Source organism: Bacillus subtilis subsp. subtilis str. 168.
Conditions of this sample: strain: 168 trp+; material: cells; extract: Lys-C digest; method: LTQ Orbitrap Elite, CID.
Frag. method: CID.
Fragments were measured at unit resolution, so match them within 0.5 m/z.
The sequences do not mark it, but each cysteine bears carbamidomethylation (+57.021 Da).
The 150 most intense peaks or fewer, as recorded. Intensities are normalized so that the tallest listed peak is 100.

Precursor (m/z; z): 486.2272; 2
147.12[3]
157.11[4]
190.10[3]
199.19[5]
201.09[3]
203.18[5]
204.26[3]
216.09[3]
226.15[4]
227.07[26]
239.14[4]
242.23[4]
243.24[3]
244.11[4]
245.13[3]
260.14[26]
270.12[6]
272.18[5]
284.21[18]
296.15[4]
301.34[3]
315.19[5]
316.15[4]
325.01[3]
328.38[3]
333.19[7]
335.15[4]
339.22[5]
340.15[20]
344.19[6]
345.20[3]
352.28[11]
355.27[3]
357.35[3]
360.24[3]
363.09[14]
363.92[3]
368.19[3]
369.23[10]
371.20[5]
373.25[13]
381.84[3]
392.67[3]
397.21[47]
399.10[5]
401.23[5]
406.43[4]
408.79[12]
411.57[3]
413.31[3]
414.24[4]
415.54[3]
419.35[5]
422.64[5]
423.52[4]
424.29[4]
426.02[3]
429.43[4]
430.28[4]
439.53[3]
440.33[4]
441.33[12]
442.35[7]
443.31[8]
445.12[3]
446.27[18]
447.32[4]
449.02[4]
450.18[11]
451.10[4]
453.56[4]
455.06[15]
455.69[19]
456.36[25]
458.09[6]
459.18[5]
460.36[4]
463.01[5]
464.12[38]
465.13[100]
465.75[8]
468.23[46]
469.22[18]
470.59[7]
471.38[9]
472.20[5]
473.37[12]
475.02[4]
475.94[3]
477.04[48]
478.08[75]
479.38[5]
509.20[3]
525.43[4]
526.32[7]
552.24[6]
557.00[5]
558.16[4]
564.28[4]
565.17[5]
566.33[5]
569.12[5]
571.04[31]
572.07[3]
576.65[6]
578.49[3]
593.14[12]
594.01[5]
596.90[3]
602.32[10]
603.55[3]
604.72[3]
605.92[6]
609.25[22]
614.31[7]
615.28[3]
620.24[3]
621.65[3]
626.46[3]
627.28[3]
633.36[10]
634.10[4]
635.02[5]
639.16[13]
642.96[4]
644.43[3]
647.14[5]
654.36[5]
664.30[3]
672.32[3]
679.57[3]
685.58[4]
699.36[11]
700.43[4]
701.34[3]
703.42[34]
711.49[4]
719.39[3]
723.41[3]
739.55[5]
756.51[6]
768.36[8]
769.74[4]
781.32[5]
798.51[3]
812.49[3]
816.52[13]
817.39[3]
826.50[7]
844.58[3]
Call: [+43.0058]-GDFYIEGK - 0.60; alternatively other - 0.40
Peak identities: y(1)+ at 147.12; b(2)+ at 216.09; y(3)+ at 333.19; b(3)+ at 363.09; b(3)+ isotope at 363.92; y(4)+ at 446.27; y(4)+ isotope at 447.32; prec-H2O++ at 477.04; prec-NH3++ at 478.08; y(5)+ at 609.25; b(5)+ at 639.16; b(6)+ at 768.36